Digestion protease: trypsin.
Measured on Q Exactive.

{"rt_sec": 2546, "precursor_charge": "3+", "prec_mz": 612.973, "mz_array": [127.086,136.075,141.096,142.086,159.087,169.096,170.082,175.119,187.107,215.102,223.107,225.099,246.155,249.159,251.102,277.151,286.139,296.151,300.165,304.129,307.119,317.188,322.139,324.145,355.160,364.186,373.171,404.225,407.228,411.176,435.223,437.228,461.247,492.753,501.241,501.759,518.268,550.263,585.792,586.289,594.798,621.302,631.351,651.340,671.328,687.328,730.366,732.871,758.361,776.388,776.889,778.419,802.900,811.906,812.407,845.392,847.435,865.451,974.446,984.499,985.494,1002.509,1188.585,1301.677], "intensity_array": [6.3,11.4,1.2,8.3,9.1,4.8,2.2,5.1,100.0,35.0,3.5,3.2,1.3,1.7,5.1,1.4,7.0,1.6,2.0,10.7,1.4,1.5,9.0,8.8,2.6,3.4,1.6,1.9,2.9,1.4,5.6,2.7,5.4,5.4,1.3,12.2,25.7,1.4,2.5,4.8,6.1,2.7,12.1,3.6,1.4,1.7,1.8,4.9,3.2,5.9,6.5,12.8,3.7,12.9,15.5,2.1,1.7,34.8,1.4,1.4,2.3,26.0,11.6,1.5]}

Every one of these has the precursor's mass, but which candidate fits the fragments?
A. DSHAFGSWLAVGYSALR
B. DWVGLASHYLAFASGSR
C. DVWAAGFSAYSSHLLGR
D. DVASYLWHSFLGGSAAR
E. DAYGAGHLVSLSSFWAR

D fits best.

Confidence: very strong, 99%
Fragment annotation:
175.119	y(1)
246.155	y(2)
404.225	y(4)
461.247	y(5)
518.268	y(6)
631.351	y(7)
778.419	y(8)
865.451	y(9)
1002.509	y(10)
501.759	y(10)(2+)
1188.585	y(11)
594.798	y(11)(2+)
1301.677	y(12)
651.340	y(12)(2+)
732.871	y(13)(2+)
776.388	y(14)(2+)
811.906	y(15)(2+)
215.102	b(2)
286.139	b(3)
373.171	b(4)
300.165	y(3)-17
501.241	y(6)-17
847.435	y(9)-18
984.499	y(10)-18
492.753	y(10)-18(2+)
585.792	y(11)-18(2+)
586.289	y(11)-17(2+)
802.900	y(15)-18(2+)
355.160	b(4)-18
187.107	a(2)
223.107	internal SY-28
225.099	internal HS
251.102	internal SY
296.151	internal WH-28
304.129	internal ASY-18
322.139	internal ASY
324.145	internal WH
364.186	internal SYL
411.176	internal WHS
435.223	internal ASYL
437.228	internal LWH
550.263	internal SYLW
136.075	imm. Y
776.889	y(14)(2+) isotope
812.407	y(15)(2+) isotope